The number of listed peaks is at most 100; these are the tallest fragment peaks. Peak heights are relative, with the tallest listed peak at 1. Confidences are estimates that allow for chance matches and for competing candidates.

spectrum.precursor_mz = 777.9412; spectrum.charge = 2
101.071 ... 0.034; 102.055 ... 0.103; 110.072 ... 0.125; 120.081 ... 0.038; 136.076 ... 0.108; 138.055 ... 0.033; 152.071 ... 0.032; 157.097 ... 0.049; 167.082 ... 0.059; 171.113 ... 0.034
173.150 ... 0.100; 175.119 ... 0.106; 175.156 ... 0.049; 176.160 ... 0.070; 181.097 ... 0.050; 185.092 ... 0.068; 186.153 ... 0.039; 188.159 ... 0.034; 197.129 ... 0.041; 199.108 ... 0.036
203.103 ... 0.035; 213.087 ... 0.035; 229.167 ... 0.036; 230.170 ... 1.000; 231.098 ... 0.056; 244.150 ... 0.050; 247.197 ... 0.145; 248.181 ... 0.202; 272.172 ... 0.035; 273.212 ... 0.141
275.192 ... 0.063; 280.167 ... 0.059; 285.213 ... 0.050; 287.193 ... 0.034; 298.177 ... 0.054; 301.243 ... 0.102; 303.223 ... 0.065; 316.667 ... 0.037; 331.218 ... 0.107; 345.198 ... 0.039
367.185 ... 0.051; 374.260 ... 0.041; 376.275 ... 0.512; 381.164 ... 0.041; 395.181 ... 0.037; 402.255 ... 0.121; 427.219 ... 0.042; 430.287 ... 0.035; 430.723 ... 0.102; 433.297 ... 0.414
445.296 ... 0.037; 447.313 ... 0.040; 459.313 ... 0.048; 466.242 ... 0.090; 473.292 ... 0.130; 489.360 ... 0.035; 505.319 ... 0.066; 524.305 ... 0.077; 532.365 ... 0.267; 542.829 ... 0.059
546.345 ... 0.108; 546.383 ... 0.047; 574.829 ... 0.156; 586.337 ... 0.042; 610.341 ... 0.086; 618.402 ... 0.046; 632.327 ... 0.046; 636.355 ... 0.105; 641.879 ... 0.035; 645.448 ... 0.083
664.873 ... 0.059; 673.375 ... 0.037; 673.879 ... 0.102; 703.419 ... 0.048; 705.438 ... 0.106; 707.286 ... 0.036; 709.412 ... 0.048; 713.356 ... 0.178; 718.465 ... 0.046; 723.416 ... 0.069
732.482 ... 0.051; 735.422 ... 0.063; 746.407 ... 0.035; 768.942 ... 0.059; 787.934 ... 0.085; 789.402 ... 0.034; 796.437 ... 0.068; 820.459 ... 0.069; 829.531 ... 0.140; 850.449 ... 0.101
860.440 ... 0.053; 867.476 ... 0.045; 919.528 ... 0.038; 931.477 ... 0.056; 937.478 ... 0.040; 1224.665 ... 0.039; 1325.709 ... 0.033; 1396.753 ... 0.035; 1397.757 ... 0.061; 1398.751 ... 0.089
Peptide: (tmt)-TAAYVN(deam)SIEK(tmt) (99%)
Molecular formula: C64[13C]8H117N13[15N]2O22 | Mass error: -1.8 ppm | Explained intensity: 35% | Protein: glutamate dehydrogenase [NAD(P)(+)] (G3M5H4) | Protein positions: 542-551 | Stretches of unproven order: none
Assignments: imm E (102.055), imm Y (136.076), cleaved tag (230.170), a1 (303.223), b1 (331.218), a2 (374.260), y1 (376.275), b2 (402.255), a3 (445.296), b3 (473.292), y2 (505.319), y3 (618.402), b4 (636.355), y4 (705.438), b5 (735.422), prec-H2O++ (768.942), y5 (820.459), b6 (850.449), y6 (919.528), b7 (937.478), y9 (1224.665)

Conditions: Sample species: Eriocheir sinensis. Conditions of this sample: material: androgenic gland. The proteins underwent trypsin digestion. Fragmentation by HCD; spectra measured on Q Exactive HF.